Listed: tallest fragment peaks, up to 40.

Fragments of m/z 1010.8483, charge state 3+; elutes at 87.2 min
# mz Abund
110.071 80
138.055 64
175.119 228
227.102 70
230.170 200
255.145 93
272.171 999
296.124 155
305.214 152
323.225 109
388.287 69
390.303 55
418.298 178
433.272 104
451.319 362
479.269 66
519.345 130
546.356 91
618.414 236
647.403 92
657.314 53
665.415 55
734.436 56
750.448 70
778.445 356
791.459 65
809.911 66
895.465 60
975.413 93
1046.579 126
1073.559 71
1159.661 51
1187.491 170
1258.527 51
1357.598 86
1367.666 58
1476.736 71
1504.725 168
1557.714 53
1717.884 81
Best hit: [TMTpro]-QITSGPSAIGGSITVVAPDSC[Carbamidomethyl]APC[Carbamidomethyl]QPR 0.99
Theoretical neutral mass: 3029.5235 Da; Mass error: -0.1 ppm; Matched intensity: 48%; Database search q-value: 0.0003
Labelled peaks: 175.119 y1, 255.145 y2-NH3, 272.171 y2, 305.214 whole tag, 433.272 b1, 546.356 b2, 647.403 b3, 657.314 y5, 734.436 b4, 791.459 b5, 975.413 y8, 1046.579 b8, 1159.661 b9, 1187.491 y10, 1258.527 y11, 1357.598 y12, 1557.714 y14

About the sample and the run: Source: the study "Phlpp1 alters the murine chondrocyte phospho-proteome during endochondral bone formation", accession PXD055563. Biological source: Mus musculus. Experimental condition: material: chondrocytes; extract: total protein (unenriched); fraction: 04. The proteins underwent trypsin digestion. Which instrument? Orbitrap Fusion Lumos.